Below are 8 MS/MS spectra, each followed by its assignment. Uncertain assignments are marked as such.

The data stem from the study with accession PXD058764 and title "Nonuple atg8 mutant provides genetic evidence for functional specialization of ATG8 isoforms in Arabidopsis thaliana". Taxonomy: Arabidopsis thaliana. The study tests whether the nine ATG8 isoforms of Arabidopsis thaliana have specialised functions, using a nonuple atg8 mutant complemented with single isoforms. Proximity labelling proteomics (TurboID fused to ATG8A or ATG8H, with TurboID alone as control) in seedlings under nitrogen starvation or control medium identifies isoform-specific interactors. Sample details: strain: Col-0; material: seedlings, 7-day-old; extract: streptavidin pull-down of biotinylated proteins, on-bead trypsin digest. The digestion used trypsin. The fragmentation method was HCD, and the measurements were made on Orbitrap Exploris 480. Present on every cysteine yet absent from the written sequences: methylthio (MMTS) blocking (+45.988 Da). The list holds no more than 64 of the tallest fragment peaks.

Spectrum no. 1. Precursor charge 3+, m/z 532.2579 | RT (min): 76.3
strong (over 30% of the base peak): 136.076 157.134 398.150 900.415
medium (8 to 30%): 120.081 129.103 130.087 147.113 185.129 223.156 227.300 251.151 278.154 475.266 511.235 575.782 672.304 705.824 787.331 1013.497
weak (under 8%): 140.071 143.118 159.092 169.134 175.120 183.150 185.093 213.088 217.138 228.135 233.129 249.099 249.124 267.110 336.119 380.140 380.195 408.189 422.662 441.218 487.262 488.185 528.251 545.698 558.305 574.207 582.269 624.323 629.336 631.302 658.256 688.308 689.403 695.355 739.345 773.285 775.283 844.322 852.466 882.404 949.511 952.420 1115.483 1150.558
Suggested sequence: AIMEHILDGSSYMK, probability 99%
Molecular formula: C69H111N17O22S2 | Calculated monoisotopic mass: 1593.7531 Da
Peak assignments: y(1)-18 (129.103); y(1)-17 (130.087); immonium Y (136.076); y(1) (147.113); a(2) (157.134); b(2) (185.129); int(HI-28) (223.156); int(EH-18) (249.099); int(HI) (251.151); int(EH) (267.110); y(2) (278.154); int(MEH-18) (380.140); int(EHI) (380.195); int(MEH) (398.150); y(3) (441.218); int(IMEH) (511.235); y(4) (528.251); y(10)^2 (575.782); b(5) (582.269); y(11)-18^2 (631.302); y(6) (672.304); b(6) (695.355); y(12)^2 (705.824); y(7) (787.331); y(8)-18 (882.404); y(8) (900.415); y(9) (1013.497); y(10) (1150.558)

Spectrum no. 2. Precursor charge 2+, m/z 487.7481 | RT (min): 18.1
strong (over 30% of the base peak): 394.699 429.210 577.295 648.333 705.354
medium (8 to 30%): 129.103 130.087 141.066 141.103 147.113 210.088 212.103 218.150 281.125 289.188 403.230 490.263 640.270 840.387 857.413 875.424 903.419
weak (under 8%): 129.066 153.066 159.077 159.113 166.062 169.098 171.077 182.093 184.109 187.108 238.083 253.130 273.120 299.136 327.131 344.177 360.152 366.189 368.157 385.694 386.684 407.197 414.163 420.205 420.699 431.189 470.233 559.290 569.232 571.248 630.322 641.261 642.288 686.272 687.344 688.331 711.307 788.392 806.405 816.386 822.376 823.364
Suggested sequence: VST(-h2o)GASSNAAK, probability 85%; alternatively VS(-h2o)TGASSNAAK, probability 5%
Molecular formula: C39H67N13O16 | Calculated monoisotopic mass: 973.4829 Da
Peak assignments for the leading candidate: int(GA) (129.066); y(1)-18 (129.103); y(1)-17 (130.087); int(T(-h2o)G) (141.066); y(1) (147.113); int(ST(-h2o)-18) (153.066); int(AS) (159.077); a(2) (159.113); b(2)-18 (169.098); int(ST(-h2o)) (171.077); b(2) (187.108); int(T(-h2o)GA) (212.103); y(2) (218.150); int(SNA) (273.120); y(3) (289.188); int(ST(-h2o)GA) (299.136); y(8)-18^2 (344.177); int(ASSN) (360.152); y(9)-18^2 (385.694); y(9)^2 (394.699); y(4) (403.230); y(10)-18^2 (429.210); y(5) (490.263); y(6)-18 (559.290); y(6) (577.295); y(7)-18 (630.322); y(7) (648.333); y(8)-18 (687.344); y(8)-17 (688.331); y(8) (705.354); y(9) (788.392); y(10)-18 (857.413); y(10) (875.424)

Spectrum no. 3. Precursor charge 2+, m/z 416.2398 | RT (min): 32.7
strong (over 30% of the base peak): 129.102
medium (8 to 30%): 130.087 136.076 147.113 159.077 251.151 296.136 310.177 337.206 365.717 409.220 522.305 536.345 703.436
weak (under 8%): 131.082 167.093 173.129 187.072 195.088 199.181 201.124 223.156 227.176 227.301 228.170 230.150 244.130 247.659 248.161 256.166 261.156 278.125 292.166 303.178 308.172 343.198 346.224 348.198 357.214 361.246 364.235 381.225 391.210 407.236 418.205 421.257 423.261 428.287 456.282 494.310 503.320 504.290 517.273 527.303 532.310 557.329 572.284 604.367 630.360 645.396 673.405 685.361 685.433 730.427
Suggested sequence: TGHLIYK, probability 99%
Molecular formula: C39H62N10O10 | Calculated monoisotopic mass: 830.4650 Da
Peak assignments: y(1)-18 (129.102); y(1)-17 (130.087); a(2) (131.082); immonium Y (136.076); y(1) (147.113); b(2) (159.077); int(GH-28) (167.093); int(GH) (195.088); int(LI-28) (199.181); int(HL-28) (223.156); int(LI) (227.176); int(HL) (251.151); b(3)-18 (278.125); y(2)-18 (292.166); b(3) (296.136); int(GHL) (308.172); y(2) (310.177); y(5)^2 (337.206); int(HLI) (364.235); y(6)^2 (365.717); a(4) (381.225); b(4)-18 (391.210); p-18^2 (407.236); b(4) (409.220); int(GHLI) (421.257); y(3) (423.261); a(5) (494.310); b(5)-18 (504.290); b(5) (522.305); y(4) (536.345); y(5) (673.405); b(6) (685.361); y(6) (730.427)

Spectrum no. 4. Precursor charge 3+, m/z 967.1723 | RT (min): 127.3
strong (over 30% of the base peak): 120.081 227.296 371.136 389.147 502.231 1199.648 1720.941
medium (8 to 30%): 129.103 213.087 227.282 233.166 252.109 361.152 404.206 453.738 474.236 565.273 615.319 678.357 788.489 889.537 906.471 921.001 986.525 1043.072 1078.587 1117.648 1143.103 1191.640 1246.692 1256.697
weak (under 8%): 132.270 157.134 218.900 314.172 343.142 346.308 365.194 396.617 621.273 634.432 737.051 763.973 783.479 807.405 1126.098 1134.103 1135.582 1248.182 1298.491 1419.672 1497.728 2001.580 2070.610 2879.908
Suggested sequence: GN(-nh3)SFILEAINHPTYLEDLTGLTELKK, probability 35%; alternatively another sequence or form, probability 65%
Peak assignments: immonium F (120.081); y(1)-18 (129.103); int(NH) (252.109); int(LEA) (314.172); a(4) (361.152); int(INH) (365.194); b(4)-18 (371.136); b(4) (389.147); a(5) (474.236); b(5) (502.231); b(6) (615.319); y(7) (788.489); y(8) (889.537); y(17)^2 (986.525); y(18)^2 (1043.072); y(19)^2 (1078.587); y(10) (1117.648); y(20)-18^2 (1134.103); y(20)^2 (1143.103); y(21)^2 (1199.648); y(11) (1246.692); y(15) (1720.941)

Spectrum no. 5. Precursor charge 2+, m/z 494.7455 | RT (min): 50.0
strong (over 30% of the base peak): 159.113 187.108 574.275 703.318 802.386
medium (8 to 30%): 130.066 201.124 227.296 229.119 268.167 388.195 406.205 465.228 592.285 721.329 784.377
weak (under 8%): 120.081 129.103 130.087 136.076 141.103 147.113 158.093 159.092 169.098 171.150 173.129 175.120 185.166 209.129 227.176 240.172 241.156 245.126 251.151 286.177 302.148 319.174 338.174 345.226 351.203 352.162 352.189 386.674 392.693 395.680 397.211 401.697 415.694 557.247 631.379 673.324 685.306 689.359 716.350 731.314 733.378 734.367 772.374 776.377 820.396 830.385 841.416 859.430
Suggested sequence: SVVE(-h2o)WSGSR, probability 65%; alternatively SVVEWS(-h2o)GSR, probability 20%; alternatively another sequence or form, probability 15%
Peak assignments for the leading candidate: y(1)-17 (158.093); immonium W (159.092); a(2) (159.113); b(2)-18 (169.098); y(1) (175.120); b(2) (187.108); y(2)-17 (245.126); b(3)-18 (268.167); b(3) (286.177); y(3)-17 (302.148); y(3) (319.174); y(6)^2 (352.162); y(4)-18 (388.195); y(7)-18^2 (392.693); b(4) (397.211); y(7)^2 (401.697); y(4) (406.205); y(5)-18 (574.275); y(5) (592.285); y(6)-18 (685.306); y(6) (703.318); y(7)-18 (784.377); y(7) (802.386)

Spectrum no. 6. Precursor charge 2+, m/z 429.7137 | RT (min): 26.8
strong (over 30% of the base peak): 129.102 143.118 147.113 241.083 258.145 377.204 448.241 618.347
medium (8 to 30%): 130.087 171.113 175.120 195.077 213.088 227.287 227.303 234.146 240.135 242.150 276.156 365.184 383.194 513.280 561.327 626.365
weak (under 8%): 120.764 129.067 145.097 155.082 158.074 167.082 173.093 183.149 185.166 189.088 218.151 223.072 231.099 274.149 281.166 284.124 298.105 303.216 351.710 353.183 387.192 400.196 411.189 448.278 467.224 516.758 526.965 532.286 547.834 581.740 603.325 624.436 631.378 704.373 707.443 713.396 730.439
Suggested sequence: (pyro)-EEGLATEK, probability 70%; alternatively another sequence or form, probability 30%
Peak assignments: y(1)-18 (129.102); y(1)-17 (130.087); int(GL-28) (143.118); int(AT-28) (145.097); y(1) (147.113); int(AT-18) (155.082); int(GL) (171.113); int(AT) (173.093); a(2) (213.088); b(2)-18 (223.072); int(TE) (231.099); b(2) (241.083); int(GLA) (242.150); y(2)-18 (258.145); y(2) (276.156); y(5)^2 (281.166); b(3) (298.105); y(3) (377.204); a(4) (383.194); b(4) (411.189); y(4) (448.241); y(5) (561.327); y(6) (618.347)

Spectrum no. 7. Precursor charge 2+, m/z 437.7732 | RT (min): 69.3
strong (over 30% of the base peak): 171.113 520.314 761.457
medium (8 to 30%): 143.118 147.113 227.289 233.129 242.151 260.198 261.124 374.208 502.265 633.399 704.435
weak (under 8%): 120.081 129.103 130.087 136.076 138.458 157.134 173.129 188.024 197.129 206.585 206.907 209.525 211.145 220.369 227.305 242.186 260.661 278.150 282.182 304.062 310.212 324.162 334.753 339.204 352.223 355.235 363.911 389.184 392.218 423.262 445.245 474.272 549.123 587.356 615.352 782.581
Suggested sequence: IGALPYLK, probability 99%
Molecular formula: C43H71N9O10 | Calculated monoisotopic mass: 873.5324 Da | From protein: Large ribosomal subunit protein bL35c (RPL35, Q8VZ55) | Residues: 132-139
Peak assignments: y(1)-18 (129.103); y(1)-17 (130.087); immonium Y (136.076); a(2) (143.118); y(1) (147.113); b(2) (171.113); int(LP) (211.145); int(PY-28) (233.129); b(3) (242.151); y(2)-18 (242.186); y(2) (260.198); y(4)^2 (260.661); int(PY) (261.124); int(ALP) (282.182); int(GALP) (339.204); b(4) (355.235); int(LPY) (374.208); y(3) (423.262); int(ALPY) (445.245); y(4) (520.314); a(6) (587.356); b(6) (615.352); y(5) (633.399); y(6) (704.435); y(7) (761.457)

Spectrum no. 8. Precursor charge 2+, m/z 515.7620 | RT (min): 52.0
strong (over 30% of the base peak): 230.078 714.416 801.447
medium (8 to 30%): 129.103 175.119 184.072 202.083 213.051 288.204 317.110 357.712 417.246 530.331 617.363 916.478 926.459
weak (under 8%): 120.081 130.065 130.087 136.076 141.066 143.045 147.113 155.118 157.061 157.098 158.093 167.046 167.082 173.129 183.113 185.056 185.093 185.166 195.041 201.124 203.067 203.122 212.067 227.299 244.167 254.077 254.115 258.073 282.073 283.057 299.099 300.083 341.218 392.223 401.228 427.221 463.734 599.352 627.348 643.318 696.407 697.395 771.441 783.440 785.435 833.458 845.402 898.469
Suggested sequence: NDSPSLELR, probability 99%
Molecular formula: C42H71N13O17 | Calculated monoisotopic mass: 1029.5091 Da
Peak assignments: int(SP-28) (157.098); y(1)-17 (158.093); int(SP-18) (167.082); int(SL-28) (173.129); y(1) (175.119); int(SL-18) (183.113); int(DS-18) (185.056); int(SP) (185.093); int(SL) (201.124); a(2) (202.083); int(DS) (203.067); b(2)-18 (212.067); b(2)-17 (213.051); b(2) (230.078); y(2) (288.204); b(3)-18 (299.099); b(3)-17 (300.083); b(3) (317.110); y(6)^2 (357.712); y(7)-18^2 (392.223); y(7)^2 (401.228); y(3) (417.246); int(PSLE) (427.221); y(4) (530.331); y(5)-18 (599.352); y(5) (617.363); y(6)-18 (696.407); y(6)-17 (697.395); y(6) (714.416); y(7)-18 (783.440); y(7) (801.447); y(8)-18 (898.469); y(8) (916.478)